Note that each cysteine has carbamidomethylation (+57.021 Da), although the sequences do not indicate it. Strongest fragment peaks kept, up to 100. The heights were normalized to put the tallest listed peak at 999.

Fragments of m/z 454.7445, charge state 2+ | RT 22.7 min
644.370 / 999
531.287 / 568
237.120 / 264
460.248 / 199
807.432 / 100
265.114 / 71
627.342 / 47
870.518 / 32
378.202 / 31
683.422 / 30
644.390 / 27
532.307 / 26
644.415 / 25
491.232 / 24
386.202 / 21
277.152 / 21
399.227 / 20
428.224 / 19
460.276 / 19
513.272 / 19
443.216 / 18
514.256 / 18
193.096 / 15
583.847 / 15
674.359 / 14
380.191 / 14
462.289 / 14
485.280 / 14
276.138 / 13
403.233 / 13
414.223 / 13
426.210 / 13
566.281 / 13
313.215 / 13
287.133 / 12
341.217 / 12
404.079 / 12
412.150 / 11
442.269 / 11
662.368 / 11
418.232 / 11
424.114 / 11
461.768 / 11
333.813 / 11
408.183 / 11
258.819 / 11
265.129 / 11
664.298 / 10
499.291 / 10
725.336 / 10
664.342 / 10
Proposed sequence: TYLAGVER (0.99)
Mods: none
Calculated mass: 907.4763 Da
Share of listed intensity explained: 81%
Bond coverage: 5 of 7
Measured neutral mass: 907.474 Da
Order not shown by the fragments: V6-R8
Fragment annotation: y3+ (403.23); y4+ (460.25); y5+ (531.29); y6+ (644.37); y7+ (807.43); b2+ (265.11); b3+ (378.20); y2-NH3+ (287.13); y3-NH3+ (386.20); y5-H2O+ (513.27); y5-NH3+ (514.26); y6-NH3+ (627.34); a2+ (237.12); internal YL (277.15); internal LAGV (341.22)

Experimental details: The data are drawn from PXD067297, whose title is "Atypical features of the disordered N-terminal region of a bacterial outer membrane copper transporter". The sample was obtained from Caulobacter vibrioides NA1000. Proteins were digested with trypsin. The spectra were recorded on timsTOF Pro.